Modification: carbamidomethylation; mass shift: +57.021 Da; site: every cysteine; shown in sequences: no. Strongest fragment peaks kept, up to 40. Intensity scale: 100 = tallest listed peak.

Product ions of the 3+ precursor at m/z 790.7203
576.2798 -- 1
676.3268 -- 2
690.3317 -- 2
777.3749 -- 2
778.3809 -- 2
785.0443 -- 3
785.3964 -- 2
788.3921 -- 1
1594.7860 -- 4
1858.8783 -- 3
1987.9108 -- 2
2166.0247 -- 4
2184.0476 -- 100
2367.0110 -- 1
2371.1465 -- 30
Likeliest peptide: SVPVEGESEHVSAAK[hydroxyisobutyryl]TTDVEGR
Conf.: doubtful
Precursor neutral mass: 2369.139 Da
Annotated peaks: 2184.0476 y20; 2166.0247 y20-H2O; 785.0443 prec-NH3^3+; 1858.8783 y17; 1987.9108 y18; 777.3749 y7; 676.3268 y6; 690.3317 b14^2+; 788.3921 b15-H2O^2+

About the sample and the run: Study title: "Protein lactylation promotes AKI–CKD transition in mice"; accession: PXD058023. Species: Mus musculus. The sample: material: kidney. Proteins were subjected to digestion with trypsin. Data were collected on timsTOF Pro. The peak lists were processed by MaxQuant, which moves fragments of known charge to their 1+ m/z.